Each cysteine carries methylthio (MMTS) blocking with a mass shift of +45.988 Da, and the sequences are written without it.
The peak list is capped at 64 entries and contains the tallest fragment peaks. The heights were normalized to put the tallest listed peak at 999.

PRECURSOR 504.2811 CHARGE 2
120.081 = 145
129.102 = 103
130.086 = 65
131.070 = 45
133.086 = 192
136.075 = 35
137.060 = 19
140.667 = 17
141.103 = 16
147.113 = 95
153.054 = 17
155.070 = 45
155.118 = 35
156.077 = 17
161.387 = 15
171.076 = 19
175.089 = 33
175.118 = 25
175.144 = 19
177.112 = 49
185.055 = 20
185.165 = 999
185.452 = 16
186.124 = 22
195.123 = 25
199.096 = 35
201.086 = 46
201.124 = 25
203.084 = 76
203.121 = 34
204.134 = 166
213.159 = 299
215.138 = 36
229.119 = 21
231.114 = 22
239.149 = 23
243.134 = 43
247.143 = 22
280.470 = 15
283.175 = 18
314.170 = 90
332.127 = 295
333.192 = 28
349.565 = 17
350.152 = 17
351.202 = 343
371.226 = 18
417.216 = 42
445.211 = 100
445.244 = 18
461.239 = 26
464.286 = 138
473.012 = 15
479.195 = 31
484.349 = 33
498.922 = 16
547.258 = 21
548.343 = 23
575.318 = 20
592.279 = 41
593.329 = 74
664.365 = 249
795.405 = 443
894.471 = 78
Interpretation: LVMAELFGK
P(correct): 99%
PTMs: none | Bond coverage: 8 of 8 | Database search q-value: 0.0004 | From protein: Pyruvate dehydrogenase E1 component subunit alpha (AXG93_1052s1020, A0A176VU04) | Protein's organism: Marchantia polymorpha | Precursor neutral mass: 1006.548 Da
Ion assignments: a2 = 185.165 | y7 = 795.405 | y3 = 351.202 | b2 = 213.159 | internal-MAE = 332.127 | y6 = 664.365 | y2 = 204.134 | Imm-F = 120.081 | y4 = 464.286 | y1-H2O = 129.102 | internal-MAEL = 445.211 | y1 = 147.113 | internal-AEL = 314.170 | y8 = 894.471 | internal-MA = 203.084 | y5 = 593.329 | y1-NH3 = 130.086 | internal-AE = 201.086 | internal-EL = 243.134 | internal-EL-CO = 215.138 | internal-VM-CO = 203.121 | internal-MA-CO = 175.089 | y3-H2O = 333.192 | internal-AELF = 461.239 | y2-H2O = 186.124 | internal-VM = 231.114 | y5-H2O = 575.318

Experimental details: Organism(s): Marchantia polymorpha. Cleavage enzyme: trypsin. Spectra were recorded on Orbitrap Exploris 480 using HCD fragmentation.